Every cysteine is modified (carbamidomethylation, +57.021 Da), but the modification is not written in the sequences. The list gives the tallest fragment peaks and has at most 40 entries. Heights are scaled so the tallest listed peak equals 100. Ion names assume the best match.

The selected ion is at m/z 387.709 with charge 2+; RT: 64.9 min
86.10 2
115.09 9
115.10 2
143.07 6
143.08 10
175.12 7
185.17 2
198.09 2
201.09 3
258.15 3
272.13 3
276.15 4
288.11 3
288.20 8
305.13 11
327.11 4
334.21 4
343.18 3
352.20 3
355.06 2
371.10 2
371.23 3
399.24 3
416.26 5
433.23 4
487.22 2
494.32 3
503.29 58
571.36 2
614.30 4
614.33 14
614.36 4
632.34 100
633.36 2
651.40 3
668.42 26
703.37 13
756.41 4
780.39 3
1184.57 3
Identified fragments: 175.12 is y1 +R, 288.20 is y2 +I, 416.26 is y3 +Q, 503.29 is y4 +S, 632.34 is y5 +E, 703.37 is y6 +A, 143.08 is b2 +AA, 272.13 is b3 +E, 487.22 is b5 +SQ, 399.24 is y3-NH3, 614.33 is y5-H2O, 343.18 is y6-H2O(2+), 115.09 is a2, 201.09 is internal-AE, 86.10 is imm. L/I
Suggested sequence: AAESQIR [0.99]
Modified residues: none | Formula: C31H55N11O12 | Monoisotopic mass: 773.4032 Da | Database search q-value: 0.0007 | Precursor neutral mass: 773.403 Da | Residues whose order the peaks leave open: none

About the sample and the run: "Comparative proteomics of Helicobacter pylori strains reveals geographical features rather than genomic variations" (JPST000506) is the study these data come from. Recorded for this sample: organism: Helicobacter pylori. Proteolysis was carried out with trypsin.